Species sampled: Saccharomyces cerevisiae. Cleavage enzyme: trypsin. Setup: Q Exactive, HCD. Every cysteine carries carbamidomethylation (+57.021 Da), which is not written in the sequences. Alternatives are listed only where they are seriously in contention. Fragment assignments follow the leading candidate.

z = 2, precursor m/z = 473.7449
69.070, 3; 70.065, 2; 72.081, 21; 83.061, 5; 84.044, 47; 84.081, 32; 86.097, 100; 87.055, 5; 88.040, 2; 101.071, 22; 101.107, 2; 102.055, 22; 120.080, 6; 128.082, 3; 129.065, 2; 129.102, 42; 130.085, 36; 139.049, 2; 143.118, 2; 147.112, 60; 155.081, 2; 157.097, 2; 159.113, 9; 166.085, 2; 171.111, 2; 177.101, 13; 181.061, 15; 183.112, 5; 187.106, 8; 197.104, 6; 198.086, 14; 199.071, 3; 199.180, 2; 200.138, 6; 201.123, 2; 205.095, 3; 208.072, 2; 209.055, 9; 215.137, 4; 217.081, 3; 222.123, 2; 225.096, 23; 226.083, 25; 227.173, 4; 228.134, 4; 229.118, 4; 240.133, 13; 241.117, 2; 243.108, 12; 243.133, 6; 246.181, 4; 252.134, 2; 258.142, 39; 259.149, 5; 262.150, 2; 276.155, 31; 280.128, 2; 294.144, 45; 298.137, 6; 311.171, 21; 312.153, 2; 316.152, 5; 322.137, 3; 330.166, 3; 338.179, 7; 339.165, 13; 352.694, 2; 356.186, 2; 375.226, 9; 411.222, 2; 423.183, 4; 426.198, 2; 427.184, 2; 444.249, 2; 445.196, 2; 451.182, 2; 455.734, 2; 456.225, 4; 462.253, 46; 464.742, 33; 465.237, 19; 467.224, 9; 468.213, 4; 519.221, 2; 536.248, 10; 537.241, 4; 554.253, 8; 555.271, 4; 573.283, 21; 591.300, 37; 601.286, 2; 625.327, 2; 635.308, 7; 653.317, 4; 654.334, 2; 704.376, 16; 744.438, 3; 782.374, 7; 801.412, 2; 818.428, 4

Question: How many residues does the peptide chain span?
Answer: A total of 8 residues.

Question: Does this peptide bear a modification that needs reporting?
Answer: No reportable modification.

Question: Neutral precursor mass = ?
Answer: 945.475 Da, where the mass equals 2 times (m/z − 1.00728).

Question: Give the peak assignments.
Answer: 147.112 -> y1 +K, 276.155 -> y2 +E, 375.226 -> y3 +V, 462.253 -> y4 +S, 591.300 -> y5 +E, 704.376 -> y6 +I, 352.694 -> y6++, 818.428 -> y7 +N, 243.108 -> b2 +QN, 129.102 -> y1-H2O, 130.085 -> y1-NH3, 258.142 -> y2-H2O, 444.249 -> y4-H2O, 573.283 -> y5-H2O, 801.412 -> y7-NH3, 225.096 -> b2-H2O, 226.083 -> b2-NH3, 338.179 -> b3-H2O, 339.165 -> b3-NH3, 467.224 -> b4-H2O, 468.213 -> b4-NH3, 554.253 -> b5-H2O, 653.317 -> b6-H2O, 782.374 -> b7-H2O, 101.071 -> a1, 464.742 -> precursor-H2O++, 465.237 -> precursor-NH3++, 159.113 -> SV-CO internal, 187.106 -> SV internal, 199.071 -> ES-H2O internal, 200.138 -> NI-CO internal, 201.123 -> VE-CO internal, 215.137 -> IE-CO internal, 217.081 -> ES internal, 228.134 -> NI internal, 229.118 -> VE internal, 243.133 -> IE internal, 298.137 -> ESV-H2O internal, 312.153 -> IES-H2O internal, 316.152 -> ESV internal, 330.166 -> IES internal, 72.081 -> Imm-V, 84.044 -> Imm-E-H2O, 84.081 -> Imm-K-NH3, 86.097 -> Imm-L/I, 87.055 -> Imm-N, 101.107 -> Imm-K, 102.055 -> Imm-E

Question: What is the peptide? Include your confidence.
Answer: QNIESVEK [0.99]

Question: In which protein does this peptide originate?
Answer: Nuclear segregation protein BFR1 (BFR1, P38934), residues 426 to 433.

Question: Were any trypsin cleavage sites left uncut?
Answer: Zero.